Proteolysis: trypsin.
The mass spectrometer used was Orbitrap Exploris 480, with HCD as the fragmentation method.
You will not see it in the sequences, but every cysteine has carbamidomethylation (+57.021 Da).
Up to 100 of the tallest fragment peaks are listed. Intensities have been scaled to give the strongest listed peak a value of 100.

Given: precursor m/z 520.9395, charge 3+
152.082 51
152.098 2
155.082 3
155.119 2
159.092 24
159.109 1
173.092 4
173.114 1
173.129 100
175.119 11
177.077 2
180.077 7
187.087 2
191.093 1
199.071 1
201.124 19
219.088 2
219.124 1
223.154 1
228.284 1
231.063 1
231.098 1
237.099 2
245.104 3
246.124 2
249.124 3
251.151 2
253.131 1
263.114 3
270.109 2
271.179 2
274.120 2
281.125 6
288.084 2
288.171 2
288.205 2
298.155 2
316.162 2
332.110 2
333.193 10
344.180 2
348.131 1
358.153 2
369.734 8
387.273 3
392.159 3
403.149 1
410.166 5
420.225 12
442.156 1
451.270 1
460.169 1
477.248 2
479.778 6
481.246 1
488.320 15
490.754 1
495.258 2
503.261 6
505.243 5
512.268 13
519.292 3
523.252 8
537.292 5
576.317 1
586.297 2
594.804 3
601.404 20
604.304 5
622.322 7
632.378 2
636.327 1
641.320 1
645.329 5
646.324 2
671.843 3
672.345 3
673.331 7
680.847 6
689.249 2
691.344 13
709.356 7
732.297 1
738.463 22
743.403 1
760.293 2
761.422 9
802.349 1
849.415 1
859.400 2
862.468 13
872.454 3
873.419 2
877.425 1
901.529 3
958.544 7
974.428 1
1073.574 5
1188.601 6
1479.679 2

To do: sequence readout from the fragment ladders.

Precursor m/z 520.9395 at 3+ works out to 1559.797 Da neutral mass.

Starting from water plus a proton (19.018), the y series reads from the C-terminus:
y1 175.119: +156.101 = R
y2 288.205: +113.086 = L/I
y3 387.273: +99.068 = V
y4 488.320: +101.047 = T
y5 601.404: +113.084 = L/I
y6 738.463: +137.059 = H
y7 901.529: +163.066 = Y
y8 958.544: +57.015 = G
y9 1073.574: +115.030 = D
y10 1188.601: +115.027 = D
From: last y ion; to: whole peptide (MH+); difference: 372.20 = unidentified residues

The steps fix [372.20]DDGYHLTVLR, where a mass stands for residues that they leave open. L = Leu or Ile.

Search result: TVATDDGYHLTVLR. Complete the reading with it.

TVAT accounts for the 372.20 gap (calc. 372.201).
Total: 1559.794 Da calculated, 1559.797 Da from the precursor.

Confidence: 99%
Annotation:
y1+ +R	175.119
y2+ +L	288.205
y3+ +V	387.273
y4+ +T	488.320
y5+ +L	601.404
y6+ +H	738.463
y6++	369.734
y7+ +Y	901.529
y7++	451.270
y8+ +G	958.544
y8++	479.778
y9+ +D	1073.574
y9++	537.292
y10+ +D	1188.601
y10++	594.804
y11++ +T	645.329
y12++ +A	680.847
b2+ +TV	201.124
y2-NH3+	271.179
y10-NH3++	586.297
y11-H2O++	636.327
y12-H2O++	671.843
a2+	173.129
int AT-H2O	155.082
int AT	173.092
int HL-CO	223.154
int DD	231.063
int HL	251.151
int DDG	288.084
int TDD	332.110
int GYH	358.153
int ATDD	403.149
y12-H2O++ 13C	672.345